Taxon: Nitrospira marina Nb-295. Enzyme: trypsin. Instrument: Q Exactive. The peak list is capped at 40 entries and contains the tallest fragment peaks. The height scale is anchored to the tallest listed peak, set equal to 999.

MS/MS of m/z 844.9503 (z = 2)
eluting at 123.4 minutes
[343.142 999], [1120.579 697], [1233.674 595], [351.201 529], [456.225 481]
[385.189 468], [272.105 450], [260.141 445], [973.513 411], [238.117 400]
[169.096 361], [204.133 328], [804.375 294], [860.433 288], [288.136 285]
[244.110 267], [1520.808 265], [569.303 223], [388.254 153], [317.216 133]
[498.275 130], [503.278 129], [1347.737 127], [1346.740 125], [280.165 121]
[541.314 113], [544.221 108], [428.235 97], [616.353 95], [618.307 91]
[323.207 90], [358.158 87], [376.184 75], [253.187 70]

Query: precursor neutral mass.
Taking the proton mass 1.00728 off the m/z and then multiplying by 2 gives 1687.886 Da.

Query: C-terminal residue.
Residue: lysine (K).

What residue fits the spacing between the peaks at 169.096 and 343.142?
The separation is 174.046, consistent with cysteine (C) with propionamide at residue mass 174.046.

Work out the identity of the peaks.
343.142 (b3), 1120.579 (y10), 1233.674 (y11), 456.225 (b4), 385.189 (internal-PC[+71.0371]I), 272.105 (internal-PC[+71.0371]), 260.141 (internal-C[+71.0371]I-CO), 973.513 (y9), 169.096 (b2), 204.133 (y2), 860.433 (y8), 288.136 (internal-C[+71.0371]I), 244.110 (internal-PC[+71.0371]-CO), 1520.808 (y13), 569.303 (b5), 388.254 (y4), 317.216 (y3), 498.275 (internal-PC[+71.0371]II), 503.278 (y5), 1347.737 (y12 iso1), 1346.740 (y12), 541.314 (a5), 358.158 (internal-IDE), 376.184 (internal-FID)

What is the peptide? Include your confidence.
APC[+71.0371]IIFIDELDALGK (fairly high)

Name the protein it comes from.
ATP-dependent zinc metalloprotease FtsH (ftsH, A0A0K2GHB2, Nitrospira moscoviensis), residues 250 to 264; number of other genes with the same peptide: 1.

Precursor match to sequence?
The calculated m/z comes out at 844.9500, for an error of +0.3 ppm.